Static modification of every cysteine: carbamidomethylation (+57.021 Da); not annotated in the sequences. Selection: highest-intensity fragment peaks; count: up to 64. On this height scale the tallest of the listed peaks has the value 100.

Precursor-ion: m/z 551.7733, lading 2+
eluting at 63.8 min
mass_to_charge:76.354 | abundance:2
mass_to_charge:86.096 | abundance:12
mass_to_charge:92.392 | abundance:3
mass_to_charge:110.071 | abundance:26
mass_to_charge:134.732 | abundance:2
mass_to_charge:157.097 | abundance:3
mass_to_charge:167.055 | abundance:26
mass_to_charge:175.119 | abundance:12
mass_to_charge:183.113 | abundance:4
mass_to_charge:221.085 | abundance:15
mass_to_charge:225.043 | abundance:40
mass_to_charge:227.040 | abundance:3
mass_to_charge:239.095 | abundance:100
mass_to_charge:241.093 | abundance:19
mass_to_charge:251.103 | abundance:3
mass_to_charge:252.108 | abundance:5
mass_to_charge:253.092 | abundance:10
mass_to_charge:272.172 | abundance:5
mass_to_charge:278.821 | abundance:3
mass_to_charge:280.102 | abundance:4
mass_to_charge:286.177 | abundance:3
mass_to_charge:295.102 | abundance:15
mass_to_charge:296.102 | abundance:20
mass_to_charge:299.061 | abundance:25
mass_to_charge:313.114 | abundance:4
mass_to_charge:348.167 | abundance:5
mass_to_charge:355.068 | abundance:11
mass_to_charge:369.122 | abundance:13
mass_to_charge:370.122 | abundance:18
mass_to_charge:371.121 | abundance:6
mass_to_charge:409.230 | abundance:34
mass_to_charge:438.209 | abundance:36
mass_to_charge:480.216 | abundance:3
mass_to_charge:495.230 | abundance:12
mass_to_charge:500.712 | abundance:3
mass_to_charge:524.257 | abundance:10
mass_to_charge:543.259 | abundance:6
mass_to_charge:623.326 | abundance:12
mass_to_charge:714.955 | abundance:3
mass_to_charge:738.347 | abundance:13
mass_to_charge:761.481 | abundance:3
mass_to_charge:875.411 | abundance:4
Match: LNHDVDHPR
Probability: 0.99
Elemental formula: C46H71N17O15; Matched intensity: 34%; From protein: Glutamine--fructose-6-phosphate aminotransferase [isomerizing] (glmS, O26060); Position in protein: 580-588; Precursor neutral mass: 1101.532 Da; Order not fixed by the main ion series: none
Fragment annotation:
ion	m/z
y1	175.119
y2	272.172
y3	409.230
y4	524.257
y5	623.326
y6	738.347
y7	875.411
y7(2+)	438.209
y8(2+)	495.230
b4	480.216
b3-NH3	348.167
precursor-NH3(2+)	543.259
Imm-L/I	86.096
Imm-H	110.071

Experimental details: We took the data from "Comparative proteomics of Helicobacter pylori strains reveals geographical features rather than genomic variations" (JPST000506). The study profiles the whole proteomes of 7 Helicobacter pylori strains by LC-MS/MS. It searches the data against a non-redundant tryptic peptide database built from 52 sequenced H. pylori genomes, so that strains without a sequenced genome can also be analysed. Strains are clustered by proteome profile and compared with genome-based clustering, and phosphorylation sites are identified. Sample details: organism: Helicobacter pylori. Enzyme: trypsin.